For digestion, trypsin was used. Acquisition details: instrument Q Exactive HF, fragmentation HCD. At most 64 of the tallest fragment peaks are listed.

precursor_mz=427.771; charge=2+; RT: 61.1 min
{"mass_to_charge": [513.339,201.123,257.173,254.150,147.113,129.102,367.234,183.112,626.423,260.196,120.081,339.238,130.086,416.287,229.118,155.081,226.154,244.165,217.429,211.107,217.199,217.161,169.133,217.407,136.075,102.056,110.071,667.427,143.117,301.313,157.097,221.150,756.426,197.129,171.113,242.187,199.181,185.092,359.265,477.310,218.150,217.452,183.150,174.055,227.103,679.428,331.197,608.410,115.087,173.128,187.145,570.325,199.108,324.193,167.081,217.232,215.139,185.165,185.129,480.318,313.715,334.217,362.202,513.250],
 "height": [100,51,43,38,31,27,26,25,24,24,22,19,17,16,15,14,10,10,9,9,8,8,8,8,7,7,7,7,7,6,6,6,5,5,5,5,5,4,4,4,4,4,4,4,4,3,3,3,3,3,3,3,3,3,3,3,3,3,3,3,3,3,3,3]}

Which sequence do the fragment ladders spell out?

Neutral precursor mass: 853.527 Da, from m/z 427.771 at charge 2+.

We read the y series from the C-terminus, starting from water plus a proton (19.018):
y1 147.113: +128.095 = K
y2 260.196: +113.083 = L/I
y3 359.265: +99.069 = V
y4 416.287: +57.022 = G
y5 513.339: +97.052 = P
y6 626.423: +113.084 = L/I
Final y -> MH+: 228.11 = tentatively D + L/I, or E + V, or M + P, order unknown

Putting the steps together: [gap 228.11]LPGVLK. This is not a full sequence. Any L could be I.

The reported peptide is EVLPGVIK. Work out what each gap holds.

EV accounts for the 228.11 gap (calc. 228.111).
Calculated mass 853.527 Da; observed 853.527 Da.

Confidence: very strong, 99%
Assigned peaks: 513.339: y(5) | 201.123: a(2) | 257.173: y(5)^2+ | 254.150: int PGV | 147.113: y(1) | 129.102: y(1)-H2O | 367.234: int VLPG | 626.423: y(6) | 260.196: y(2) | 130.086: y(1)-NH3 | 416.287: y(4) | 229.118: b(2) | 155.081: int PG | 211.107: b(2)-H2O | 102.056: a(1) | 157.097: int GV | 242.187: y(2)-H2O | 359.265: y(3) | 324.193: b(3)-H2O | 313.715: y(6)^2+